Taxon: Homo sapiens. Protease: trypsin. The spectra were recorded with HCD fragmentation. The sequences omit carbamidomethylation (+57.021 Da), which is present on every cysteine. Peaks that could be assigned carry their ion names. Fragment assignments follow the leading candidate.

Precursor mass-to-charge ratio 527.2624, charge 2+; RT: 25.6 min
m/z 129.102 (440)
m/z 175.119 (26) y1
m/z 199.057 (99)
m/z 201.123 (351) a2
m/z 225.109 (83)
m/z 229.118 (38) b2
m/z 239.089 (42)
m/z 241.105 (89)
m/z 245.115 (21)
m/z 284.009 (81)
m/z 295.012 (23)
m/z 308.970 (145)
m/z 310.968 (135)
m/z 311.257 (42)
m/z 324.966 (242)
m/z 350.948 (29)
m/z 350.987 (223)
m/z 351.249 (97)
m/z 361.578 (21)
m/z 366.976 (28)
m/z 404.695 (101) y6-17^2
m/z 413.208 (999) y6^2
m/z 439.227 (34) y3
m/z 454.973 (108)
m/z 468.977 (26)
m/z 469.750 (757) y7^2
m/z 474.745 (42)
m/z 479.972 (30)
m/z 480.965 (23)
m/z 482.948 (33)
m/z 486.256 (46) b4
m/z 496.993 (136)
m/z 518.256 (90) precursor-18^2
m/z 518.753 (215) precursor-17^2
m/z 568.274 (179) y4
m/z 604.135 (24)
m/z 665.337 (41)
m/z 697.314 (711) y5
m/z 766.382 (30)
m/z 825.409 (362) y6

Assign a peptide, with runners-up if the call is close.
#1 DIKEETYR (prob. 0.99)

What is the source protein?
Nucleolar protein 8 (NOL8, Q76FK4), residues 1055 to 1062.